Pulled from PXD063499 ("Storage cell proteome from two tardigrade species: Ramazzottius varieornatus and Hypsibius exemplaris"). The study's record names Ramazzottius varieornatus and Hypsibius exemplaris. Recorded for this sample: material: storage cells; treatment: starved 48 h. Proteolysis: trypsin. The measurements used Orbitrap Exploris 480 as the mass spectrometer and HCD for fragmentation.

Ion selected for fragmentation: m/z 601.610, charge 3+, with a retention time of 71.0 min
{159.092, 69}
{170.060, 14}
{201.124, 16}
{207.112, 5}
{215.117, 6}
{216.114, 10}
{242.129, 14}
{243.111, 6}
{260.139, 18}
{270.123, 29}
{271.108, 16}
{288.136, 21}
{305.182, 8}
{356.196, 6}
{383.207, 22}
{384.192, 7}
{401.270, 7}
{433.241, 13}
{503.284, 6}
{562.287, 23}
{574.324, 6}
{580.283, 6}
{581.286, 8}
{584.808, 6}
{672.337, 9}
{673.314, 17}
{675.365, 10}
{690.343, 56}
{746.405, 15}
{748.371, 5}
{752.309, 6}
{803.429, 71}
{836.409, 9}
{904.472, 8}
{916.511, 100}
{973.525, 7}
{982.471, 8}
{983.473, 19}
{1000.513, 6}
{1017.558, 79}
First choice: FSTTEDAM[Oxidation]SAATAAVEGK (prob. 90%)
Mods: oxidation on M8
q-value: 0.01
Protein: Nucleolar protein 58 (BV898_05340, A0A1W0WZZ5)
Residues: 50-67
Protein's organism: Hypsibius exemplaris
Peak identities: 503.28 y5 | 574.32 y6 | 675.37 y7 | 746.41 y8 | 904.47 y10 | 752.31 b7 | 207.11 a2